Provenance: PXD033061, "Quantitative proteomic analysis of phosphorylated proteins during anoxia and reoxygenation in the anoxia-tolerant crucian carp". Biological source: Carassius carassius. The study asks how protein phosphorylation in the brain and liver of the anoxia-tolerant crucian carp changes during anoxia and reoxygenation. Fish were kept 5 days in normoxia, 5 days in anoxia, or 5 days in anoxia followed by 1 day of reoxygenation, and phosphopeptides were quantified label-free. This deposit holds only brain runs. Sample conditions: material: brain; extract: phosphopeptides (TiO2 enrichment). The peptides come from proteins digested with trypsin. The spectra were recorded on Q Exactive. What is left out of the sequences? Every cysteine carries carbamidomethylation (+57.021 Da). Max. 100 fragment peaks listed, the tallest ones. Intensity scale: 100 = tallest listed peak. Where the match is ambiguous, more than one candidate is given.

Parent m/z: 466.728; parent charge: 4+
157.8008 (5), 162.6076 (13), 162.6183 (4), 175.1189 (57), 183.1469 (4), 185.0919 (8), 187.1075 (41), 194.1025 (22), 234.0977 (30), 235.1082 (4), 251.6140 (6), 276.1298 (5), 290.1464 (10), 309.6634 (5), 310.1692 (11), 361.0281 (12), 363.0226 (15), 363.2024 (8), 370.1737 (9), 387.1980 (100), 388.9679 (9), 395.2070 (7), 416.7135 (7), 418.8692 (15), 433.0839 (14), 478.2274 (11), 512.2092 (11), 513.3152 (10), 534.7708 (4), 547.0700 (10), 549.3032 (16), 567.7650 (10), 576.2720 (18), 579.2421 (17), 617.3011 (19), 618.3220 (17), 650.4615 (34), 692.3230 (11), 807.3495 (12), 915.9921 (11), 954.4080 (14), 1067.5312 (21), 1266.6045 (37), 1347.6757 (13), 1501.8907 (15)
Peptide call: DGKYDLDFKSPPNPDR [99%]
Modifications: none
Matched intensity: 44%
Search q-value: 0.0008
Order not shown by the fragments: D1-D5, F8-P11, P12-N13
Ion assignments: {"y1": 175.1189, "y2": 290.1464, "y3": 387.1980, "y3++": 194.1025, "b5": 579.2421, "b6": 692.3230, "b7": 807.3495, "b11": 1266.6045, "y3-NH3": 370.1737, "b10-H2O++": 576.2720, "internal-SP": 185.0919, "internal-FKS": 363.2024, "internal-DFKS": 478.2274}